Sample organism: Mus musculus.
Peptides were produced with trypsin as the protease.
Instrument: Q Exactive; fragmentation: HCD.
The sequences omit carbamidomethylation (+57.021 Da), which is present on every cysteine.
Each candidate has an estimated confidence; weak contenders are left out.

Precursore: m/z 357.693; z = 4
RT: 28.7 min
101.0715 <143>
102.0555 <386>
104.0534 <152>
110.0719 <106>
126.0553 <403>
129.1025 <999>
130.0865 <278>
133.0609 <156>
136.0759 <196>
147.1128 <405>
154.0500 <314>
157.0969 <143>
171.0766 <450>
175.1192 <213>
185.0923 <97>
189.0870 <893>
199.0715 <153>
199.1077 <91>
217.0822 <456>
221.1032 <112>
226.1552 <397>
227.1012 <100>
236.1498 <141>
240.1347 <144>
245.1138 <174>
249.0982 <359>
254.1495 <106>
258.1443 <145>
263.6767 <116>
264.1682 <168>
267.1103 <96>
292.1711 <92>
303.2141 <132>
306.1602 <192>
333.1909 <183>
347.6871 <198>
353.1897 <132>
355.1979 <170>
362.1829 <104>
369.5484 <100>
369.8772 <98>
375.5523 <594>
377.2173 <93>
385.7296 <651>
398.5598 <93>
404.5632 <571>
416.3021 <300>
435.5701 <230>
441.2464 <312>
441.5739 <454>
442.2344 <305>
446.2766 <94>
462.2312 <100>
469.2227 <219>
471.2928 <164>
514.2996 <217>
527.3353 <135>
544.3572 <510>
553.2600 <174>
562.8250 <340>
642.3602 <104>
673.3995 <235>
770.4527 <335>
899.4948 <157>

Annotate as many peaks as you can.
101.0715 = immonium Q, 102.0555 = immonium E, 129.1025 = y1-H2O+, 130.0865 = y1-NH3+, 147.1128 = y1+, 157.0969 = internal-SP-CO, 185.0923 = internal-SP, 189.0870 = a2+, 199.0715 = b2-H2O+, 199.1077 = internal-EP-CO, 217.0822 = b2+, 226.1552 = internal-PK, 227.1012 = internal-EP, 240.1347 = internal-KE-H2O, 258.1443 = internal-KE, 264.1682 = y4-NH3++, 303.2141 = y2+, 353.1897 = p-H2O++++, 355.1979 = internal-PKE, 375.5523 = y9+++, 377.2173 = y6-NH3++, 385.7296 = y6++, 404.5632 = y10+++, 416.3021 = y3+, 441.2464 = y7-H2O++, 514.2996 = y8++, 527.3353 = y4-NH3+, 544.3572 = y4+, 562.8250 = y9++, 673.3995 = y5+, 770.4527 = y6+, 899.4948 = y7+

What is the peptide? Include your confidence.
SESPKEPEQLRK (99%)

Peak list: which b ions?
b2.

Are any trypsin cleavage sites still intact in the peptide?
It contains 2, located after K5 and R11.

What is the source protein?
Heterogeneous nuclear ribonucleoprotein A1 (Hnrnpa1, P49312), residues 4 to 15.

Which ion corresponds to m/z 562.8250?
For m/z 562.8250, the assignment is y9++: the last 9 residues (PKEPEQLRK), charge 2+.